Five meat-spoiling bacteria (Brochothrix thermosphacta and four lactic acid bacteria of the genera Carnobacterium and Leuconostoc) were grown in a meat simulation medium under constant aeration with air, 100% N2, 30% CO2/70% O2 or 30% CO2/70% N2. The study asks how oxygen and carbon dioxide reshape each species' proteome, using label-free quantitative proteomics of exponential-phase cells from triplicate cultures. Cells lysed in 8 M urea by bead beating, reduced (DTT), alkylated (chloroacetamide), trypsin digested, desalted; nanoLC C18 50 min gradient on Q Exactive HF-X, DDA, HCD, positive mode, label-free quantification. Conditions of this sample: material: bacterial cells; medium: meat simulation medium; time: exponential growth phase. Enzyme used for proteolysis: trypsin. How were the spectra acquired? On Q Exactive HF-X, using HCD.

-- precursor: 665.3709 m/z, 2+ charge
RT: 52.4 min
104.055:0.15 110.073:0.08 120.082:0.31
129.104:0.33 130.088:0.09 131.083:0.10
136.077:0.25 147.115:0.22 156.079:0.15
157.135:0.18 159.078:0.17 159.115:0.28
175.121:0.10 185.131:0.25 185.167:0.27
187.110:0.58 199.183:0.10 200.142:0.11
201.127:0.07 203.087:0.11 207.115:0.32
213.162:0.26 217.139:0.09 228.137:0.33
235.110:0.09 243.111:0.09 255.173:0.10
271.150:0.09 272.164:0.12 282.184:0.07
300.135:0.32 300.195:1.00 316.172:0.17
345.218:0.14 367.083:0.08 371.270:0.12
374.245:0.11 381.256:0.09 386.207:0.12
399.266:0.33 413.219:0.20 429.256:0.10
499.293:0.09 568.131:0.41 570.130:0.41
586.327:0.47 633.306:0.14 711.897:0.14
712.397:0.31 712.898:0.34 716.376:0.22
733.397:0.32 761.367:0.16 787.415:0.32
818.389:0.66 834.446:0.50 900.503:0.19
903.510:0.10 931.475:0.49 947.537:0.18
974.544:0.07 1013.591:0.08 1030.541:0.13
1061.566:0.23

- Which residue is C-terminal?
  H = histidine.

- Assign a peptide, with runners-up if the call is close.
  {"SVLVLGGAGYIGSH": "99%"}

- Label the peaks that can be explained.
  110.073: imm. H | 136.077: imm. Y | 156.079: y1 | 159.115: a2 | 187.110: b2 | 228.137: internal-LGG | 243.111: y2 | 282.184: b3-H2O | 300.135: y3 | 300.195: b3 | 371.270: a4 | 381.256: b4-H2O | 399.266: b4 | 413.219: y4 | 633.306: y6 | 761.367: y8 | 818.389: y9 | 931.475: y10 | 1030.541: y11